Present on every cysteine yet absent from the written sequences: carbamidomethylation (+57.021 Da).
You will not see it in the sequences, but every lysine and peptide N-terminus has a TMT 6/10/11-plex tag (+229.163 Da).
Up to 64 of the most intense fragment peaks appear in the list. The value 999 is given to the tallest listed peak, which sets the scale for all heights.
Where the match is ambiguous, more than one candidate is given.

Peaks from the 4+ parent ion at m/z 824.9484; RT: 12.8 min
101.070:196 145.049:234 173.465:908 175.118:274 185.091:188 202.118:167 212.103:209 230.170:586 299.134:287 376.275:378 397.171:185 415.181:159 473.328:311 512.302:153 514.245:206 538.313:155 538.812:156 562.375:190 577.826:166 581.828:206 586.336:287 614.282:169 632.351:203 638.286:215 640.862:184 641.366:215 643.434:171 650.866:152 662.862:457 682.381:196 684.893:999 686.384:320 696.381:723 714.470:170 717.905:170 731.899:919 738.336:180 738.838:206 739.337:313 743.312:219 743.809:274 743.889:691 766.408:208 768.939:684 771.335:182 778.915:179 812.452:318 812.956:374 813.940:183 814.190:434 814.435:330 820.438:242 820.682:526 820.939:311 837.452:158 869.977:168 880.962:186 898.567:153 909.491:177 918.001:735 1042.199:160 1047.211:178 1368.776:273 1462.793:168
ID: KQSSGESTQAPNSPAPSASQPATRPK
ID confidence: strong
Modified residues: only the fixed ones | Chemical formula: C131[13C]12H237N38[15N]3O47 | Theoretical neutral mass: 3295.7729 Da | Intensity explained: 44% | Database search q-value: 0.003 | Protein match: Translation initiation factor 4B-like protein (CTHT_0026950, G0S6U9) | Residues: 283-308 | Termini: one end was not made by the enzyme
Fragment matches:
101.070 196 Q immonium
145.049 234 unknown
173.465 908 unknown
175.118 274 unknown
185.091 188 unknown
202.118 167 unknown
212.103 209 unknown
230.170 586 intact tag
299.134 287 PNS internal
376.275 378 y1
397.171 185 unknown
415.181 159 unknown
473.328 311 y2
512.302 153 unknown
514.245 206 unknown
538.313 155 b6^2
538.812 156 b6^2 13C
562.375 190 unknown
577.826 166 unknown
581.828 206 b7^2
586.336 287 unknown
614.282 169 unknown
632.351 203 b8^2
638.286 215 unknown
640.862 184 unknown
641.366 215 unknown
643.434 171 unknown
650.866 152 unknown
662.862 457 unknown
682.381 196 unknown
684.893 999 y11^2
686.384 320 unknown
696.381 723 b9^2
714.470 170 unknown
717.905 170 unknown
731.899 919 b10^2
738.336 180 unknown
738.838 206 unknown
739.337 313 unknown
743.312 219 unknown
743.809 274 unknown
743.889 691 unknown
766.408 208 unknown
768.939 684 y13^2
771.335 182 unknown
778.915 179 unknown
812.452 318 y14^2
812.956 374 y14^2 13C
813.940 183 unknown
814.190 434 unknown
814.435 330 unknown
820.438 242 unknown
820.682 526 unknown
820.939 311 unknown
837.452 158 b12^2
869.977 168 unknown
880.962 186 b13^2
898.567 153 y6
909.491 177 y16-NH3^2
918.001 735 y16^2
1042.199 160 unknown
1047.211 178 unknown
1368.776 273 y11
1462.793 168 b10

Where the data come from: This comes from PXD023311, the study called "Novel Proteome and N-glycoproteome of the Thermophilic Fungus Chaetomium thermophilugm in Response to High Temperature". The sample under study is from Thermochaetoides thermophila. Conditions of this sample: strain: CGMCC 3.17990; material: mycelium; medium: CCM medium; time: 3 days growth; temperature: 30, 50 and 55 °C mixed in one TMT set; fraction: 4. The peptides come from proteins digested with trypsin. The measurements used Q Exactive Plus as the mass spectrometer and HCD for fragmentation.